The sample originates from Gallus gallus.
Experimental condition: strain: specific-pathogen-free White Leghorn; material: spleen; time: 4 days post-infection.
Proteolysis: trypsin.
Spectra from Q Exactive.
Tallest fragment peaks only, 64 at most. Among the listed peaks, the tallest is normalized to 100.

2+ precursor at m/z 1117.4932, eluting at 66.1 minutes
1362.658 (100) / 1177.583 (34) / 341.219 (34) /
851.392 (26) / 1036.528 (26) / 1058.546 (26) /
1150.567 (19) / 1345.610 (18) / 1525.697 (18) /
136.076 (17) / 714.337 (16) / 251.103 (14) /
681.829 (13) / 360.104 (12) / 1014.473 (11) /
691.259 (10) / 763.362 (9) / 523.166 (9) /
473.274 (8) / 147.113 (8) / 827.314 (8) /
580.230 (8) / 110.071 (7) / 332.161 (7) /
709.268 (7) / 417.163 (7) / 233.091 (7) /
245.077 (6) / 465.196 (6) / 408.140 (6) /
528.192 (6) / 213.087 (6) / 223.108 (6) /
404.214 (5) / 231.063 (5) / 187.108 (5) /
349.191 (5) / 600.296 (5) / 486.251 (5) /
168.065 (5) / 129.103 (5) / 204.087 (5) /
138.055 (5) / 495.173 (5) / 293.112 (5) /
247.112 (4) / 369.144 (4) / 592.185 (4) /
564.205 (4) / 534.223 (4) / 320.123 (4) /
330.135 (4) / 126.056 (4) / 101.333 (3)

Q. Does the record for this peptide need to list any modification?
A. No.

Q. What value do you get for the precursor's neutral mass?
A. The calculation (m/z − 1.00728) × 2 returns 2232.972 Da.

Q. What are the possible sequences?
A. YSVDDEYPDLSVHNNHMAK - almost certain

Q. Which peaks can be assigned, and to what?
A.
- immonium H, 110.071
- y1-H2O, 129.103
- immonium Y, 136.076
- y1, 147.113
- internal SV, 187.108
- internal PD, 213.087
- a2, 223.108
- internal DD, 231.063
- b2-H2O, 233.091
- internal DE, 245.077
- b2, 251.103
- internal EY, 293.112
- b3-H2O, 332.161
- y3, 349.191
- internal DDE, 360.104
- internal DEY, 408.140
- internal SVDD, 417.163
- b4, 465.196
- y4, 486.251
- internal DDEY, 523.166
- b5, 580.230
- y5, 600.296
- y12^2, 681.829
- b6-H2O, 691.259
- b6, 709.268
- y6, 714.337
- y13^2, 763.362
- y7, 851.392
- y10, 1150.567
- y12-NH3, 1345.610
- y12, 1362.658
- y13, 1525.697

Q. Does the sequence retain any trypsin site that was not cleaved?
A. No, none.

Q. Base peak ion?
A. For m/z 1362.658, the assignment is y12: the last 12 residues (PDLSVHNNHMAK), charge 1+.